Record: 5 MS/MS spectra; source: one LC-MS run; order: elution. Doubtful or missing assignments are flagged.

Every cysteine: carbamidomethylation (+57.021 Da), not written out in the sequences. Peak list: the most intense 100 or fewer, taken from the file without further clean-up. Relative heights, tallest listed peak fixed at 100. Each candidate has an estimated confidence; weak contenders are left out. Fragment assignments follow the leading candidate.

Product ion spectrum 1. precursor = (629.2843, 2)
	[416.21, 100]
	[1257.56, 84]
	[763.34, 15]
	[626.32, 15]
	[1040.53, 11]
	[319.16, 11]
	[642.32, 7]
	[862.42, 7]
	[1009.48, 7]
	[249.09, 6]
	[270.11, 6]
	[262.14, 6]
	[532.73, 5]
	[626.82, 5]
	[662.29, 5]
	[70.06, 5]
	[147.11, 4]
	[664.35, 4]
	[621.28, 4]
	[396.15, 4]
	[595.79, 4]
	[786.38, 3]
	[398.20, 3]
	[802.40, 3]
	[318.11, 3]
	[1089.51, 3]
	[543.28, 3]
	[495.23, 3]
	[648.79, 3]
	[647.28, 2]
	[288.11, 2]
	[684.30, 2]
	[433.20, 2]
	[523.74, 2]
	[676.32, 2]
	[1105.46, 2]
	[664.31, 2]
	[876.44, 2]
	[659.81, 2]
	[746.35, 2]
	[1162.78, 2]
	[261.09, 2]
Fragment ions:
147.11  y1 +K
662.29  y6
763.34  y7 +T
862.42  y8 +V
1009.48  y9 +F
249.09  b2 +M(ox)T
396.15  b3 +F
495.23  b4 +V
1257.56  precursor
Proposed sequence: M(ox)TFVTGCSNPK - 0.90
Backbone bonds with an ion: 5 of 10 | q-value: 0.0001 | Species: Cuniculiplasma divulgatum | Observed mass: 1256.554 Da

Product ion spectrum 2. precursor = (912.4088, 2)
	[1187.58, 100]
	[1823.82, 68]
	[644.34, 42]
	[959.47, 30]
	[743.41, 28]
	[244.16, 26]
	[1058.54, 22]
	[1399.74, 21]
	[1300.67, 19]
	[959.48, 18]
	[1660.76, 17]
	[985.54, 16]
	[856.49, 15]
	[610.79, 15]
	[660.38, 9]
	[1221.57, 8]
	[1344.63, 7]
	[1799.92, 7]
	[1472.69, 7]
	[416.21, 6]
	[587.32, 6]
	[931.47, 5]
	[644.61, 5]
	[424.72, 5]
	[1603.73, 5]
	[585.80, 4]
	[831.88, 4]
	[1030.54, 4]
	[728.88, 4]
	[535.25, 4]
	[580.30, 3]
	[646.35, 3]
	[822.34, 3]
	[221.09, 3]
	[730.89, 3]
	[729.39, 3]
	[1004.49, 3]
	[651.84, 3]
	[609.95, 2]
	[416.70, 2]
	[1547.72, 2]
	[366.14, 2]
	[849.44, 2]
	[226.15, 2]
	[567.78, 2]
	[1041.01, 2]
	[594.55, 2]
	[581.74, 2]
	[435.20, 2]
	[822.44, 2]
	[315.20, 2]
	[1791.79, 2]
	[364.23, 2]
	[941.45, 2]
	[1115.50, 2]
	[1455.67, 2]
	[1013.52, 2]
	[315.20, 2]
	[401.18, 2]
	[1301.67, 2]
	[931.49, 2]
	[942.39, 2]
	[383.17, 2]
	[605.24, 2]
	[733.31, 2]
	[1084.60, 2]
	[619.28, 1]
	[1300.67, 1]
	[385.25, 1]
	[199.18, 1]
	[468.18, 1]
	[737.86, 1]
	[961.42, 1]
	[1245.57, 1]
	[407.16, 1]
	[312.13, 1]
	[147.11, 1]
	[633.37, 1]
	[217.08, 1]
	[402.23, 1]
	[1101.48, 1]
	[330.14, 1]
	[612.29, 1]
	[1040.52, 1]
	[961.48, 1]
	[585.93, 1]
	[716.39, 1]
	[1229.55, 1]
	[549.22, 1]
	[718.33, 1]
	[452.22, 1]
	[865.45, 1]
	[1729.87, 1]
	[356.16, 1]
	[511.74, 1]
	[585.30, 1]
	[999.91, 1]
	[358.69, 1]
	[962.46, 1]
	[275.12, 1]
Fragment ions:
147.11  y1 +K
244.16  y2 +P
1245.57  y10
1344.63  y11 +V
1472.69  y12 +Q
1603.73  y13 +M
1660.76  y14 +G
221.09  b2 +YG
226.15  y2-H2O
1455.67  y12-NH3
1823.82  precursor
Proposed sequence: YGMQVEAEREEEEPK - 0.90
Backbone bonds with an ion: 7 of 14 | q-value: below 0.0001 | Species: Cuniculiplasma divulgatum | Observed mass: 1822.803 Da

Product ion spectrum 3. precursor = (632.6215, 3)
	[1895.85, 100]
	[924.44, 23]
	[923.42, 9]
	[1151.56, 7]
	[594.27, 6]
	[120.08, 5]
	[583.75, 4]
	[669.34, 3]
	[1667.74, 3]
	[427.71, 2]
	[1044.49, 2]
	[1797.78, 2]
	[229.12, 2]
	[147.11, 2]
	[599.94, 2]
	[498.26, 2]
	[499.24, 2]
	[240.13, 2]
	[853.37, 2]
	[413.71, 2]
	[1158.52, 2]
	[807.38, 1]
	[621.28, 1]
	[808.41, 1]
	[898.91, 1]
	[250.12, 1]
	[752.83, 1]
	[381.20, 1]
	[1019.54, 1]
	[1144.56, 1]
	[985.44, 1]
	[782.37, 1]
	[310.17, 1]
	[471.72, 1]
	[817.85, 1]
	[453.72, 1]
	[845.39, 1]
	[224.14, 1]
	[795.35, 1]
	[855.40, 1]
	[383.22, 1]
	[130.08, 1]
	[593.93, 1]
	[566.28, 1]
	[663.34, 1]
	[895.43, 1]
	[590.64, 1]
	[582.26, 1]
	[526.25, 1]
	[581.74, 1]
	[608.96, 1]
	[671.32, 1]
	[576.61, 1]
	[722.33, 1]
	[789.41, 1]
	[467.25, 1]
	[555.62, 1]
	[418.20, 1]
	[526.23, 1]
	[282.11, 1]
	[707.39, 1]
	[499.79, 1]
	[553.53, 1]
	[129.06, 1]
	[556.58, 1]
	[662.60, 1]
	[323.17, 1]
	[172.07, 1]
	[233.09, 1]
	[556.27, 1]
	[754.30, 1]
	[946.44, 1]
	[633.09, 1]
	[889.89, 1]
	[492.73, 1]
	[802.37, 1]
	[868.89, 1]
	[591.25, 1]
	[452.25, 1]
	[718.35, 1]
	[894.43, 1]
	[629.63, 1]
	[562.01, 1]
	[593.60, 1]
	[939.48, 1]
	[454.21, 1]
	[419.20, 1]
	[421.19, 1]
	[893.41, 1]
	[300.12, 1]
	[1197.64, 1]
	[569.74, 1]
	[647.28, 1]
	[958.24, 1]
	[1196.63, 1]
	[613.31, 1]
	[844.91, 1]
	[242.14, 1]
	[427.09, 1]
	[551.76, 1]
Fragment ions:
147.11  y1 +K
310.17  y2 +Y
452.25  y4 +AA
845.39  y7 +DFM
946.44  y8 +T
1158.52  y10 +DP
1667.74  y14
898.91  y15++ +E
229.12  b2 +VE
853.37  b7
526.25  b9++ +PT
583.75  b10++ +D
889.89  y15-H2O++
1895.85  precursor
Proposed sequence: VEDEKHDPTDFMAAYK - 0.90
Backbone bonds with an ion: 10 of 15 | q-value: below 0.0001 | Species: Cuniculiplasma divulgatum | Observed mass: 1894.843 Da

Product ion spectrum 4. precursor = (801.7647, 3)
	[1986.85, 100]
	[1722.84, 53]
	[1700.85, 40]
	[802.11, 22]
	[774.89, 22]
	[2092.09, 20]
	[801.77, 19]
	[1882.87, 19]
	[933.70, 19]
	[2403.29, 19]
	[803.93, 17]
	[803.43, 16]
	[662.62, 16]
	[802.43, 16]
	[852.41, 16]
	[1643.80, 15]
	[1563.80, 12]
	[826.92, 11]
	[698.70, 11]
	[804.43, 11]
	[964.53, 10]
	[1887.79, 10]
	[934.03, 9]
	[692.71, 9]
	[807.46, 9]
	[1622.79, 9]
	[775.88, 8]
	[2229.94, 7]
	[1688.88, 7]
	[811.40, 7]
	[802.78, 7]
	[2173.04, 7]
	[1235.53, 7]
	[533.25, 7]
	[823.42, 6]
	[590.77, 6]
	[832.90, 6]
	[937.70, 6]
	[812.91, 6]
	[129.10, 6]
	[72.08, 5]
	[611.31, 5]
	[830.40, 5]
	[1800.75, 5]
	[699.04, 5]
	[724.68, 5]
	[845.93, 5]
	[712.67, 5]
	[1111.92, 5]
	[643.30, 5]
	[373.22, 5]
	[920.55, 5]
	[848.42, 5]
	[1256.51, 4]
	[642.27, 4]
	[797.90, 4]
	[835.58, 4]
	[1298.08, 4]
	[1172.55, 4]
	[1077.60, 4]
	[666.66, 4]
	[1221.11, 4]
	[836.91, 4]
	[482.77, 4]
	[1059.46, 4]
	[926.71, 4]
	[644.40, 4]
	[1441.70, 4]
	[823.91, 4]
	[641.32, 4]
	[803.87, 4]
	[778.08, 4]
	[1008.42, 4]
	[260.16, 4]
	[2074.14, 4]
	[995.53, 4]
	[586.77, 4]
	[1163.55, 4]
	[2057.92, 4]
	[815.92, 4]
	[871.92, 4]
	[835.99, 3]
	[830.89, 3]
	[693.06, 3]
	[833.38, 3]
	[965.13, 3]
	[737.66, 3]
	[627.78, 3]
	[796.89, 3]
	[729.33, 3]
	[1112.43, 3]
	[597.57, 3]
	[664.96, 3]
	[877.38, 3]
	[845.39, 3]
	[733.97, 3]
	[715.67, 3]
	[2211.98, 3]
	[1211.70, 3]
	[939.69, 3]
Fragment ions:
964.53  y8
482.77  y8++
1077.60  y9 +I
2074.14  y18
801.77  precursor+++
2403.29  precursor
802.11  precursor+++ iso1
Proposed sequence: ESIPEATEILDKIPVITHNQR - 0.60
Observed mass: 2402.272 Da

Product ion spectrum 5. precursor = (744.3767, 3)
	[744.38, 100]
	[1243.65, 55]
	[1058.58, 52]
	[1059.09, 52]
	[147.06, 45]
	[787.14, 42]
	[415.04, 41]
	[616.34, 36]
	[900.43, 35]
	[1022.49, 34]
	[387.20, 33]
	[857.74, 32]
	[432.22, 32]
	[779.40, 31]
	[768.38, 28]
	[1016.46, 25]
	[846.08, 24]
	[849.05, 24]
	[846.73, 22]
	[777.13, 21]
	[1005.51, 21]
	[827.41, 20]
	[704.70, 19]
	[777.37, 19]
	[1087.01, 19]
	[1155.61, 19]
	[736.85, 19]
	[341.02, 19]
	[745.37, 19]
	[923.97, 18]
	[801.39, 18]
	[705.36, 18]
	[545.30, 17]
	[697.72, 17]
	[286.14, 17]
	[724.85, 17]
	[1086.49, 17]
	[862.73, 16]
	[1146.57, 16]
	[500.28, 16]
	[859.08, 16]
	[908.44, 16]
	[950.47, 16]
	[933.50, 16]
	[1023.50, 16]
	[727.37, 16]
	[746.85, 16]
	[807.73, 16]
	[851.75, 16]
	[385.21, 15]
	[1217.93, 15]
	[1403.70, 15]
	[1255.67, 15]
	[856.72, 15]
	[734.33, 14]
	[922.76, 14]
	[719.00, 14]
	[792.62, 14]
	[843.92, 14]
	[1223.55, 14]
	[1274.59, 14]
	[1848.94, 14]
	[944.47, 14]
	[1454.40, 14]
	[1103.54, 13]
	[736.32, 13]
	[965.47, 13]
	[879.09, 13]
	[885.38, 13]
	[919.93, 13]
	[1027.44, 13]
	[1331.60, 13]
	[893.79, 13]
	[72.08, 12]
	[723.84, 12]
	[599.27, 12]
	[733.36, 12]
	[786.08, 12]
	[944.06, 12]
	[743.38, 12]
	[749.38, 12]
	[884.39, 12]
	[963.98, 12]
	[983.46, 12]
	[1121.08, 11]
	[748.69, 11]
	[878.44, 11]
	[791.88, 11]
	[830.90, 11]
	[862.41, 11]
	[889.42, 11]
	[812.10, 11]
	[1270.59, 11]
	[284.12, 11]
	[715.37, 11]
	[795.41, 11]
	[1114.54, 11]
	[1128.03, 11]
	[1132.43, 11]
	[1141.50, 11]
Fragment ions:
432.22  y4
545.30  y5 +I
616.34  y6 +A
779.40  y7 +Y
908.44  y8 +E
1022.49  y9 +N
923.97  y17++
286.14  b3 +EGV
385.21  b4 +V
983.46  b10
830.90  y15-H2O++
965.47  b10-H2O
Proposed sequence: EGVVPADLSDLINEYAIGAER - 0.90
Backbone bonds with an ion: 9 of 20 | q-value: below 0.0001 | Observed mass: 2230.108 Da

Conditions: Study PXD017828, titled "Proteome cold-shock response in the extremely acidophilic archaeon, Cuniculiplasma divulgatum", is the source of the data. Source species: Cuniculiplasma divulgatum. The sample: strain: S5 (JCM 30642T); material: cells; medium: modified DSMZ medium 88. enzyme=trypsin.